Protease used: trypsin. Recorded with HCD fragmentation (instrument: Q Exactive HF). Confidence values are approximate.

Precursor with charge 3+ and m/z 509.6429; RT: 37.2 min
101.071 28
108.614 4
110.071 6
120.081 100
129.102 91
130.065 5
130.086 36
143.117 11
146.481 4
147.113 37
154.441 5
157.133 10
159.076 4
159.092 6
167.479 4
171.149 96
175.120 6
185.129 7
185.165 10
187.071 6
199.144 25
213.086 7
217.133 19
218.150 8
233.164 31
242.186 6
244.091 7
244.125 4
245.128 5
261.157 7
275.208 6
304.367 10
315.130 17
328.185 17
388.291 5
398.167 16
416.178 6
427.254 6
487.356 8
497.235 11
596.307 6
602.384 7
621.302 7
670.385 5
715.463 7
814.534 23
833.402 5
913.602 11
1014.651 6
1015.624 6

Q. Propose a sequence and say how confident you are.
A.
1) VVADQTVVIDVLKK 99%

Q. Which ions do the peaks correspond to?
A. 101.071 [imm Q], 129.102 [y1-H2O], 130.086 [y1-NH3], 147.113 [y1], 171.149 [a2], 199.144 [b2], 242.186 [a3], 275.208 [y2], 315.130 [ADQ internal], 328.185 [VID internal], 388.291 [y3], 416.178 [ADQT internal], 427.254 [VVID internal], 487.356 [y4], 596.307 [b6-H2O], 602.384 [y5], 715.463 [y6], 814.534 [y7], 913.602 [y8], 1014.651 [y9]

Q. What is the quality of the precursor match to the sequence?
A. m/z calculated: 509.6433. Resulting error: -0.7 ppm.

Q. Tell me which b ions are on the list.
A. b2.

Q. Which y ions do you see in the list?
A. y1, y2, y3, y4, y5, y6, y7, y8 and y9.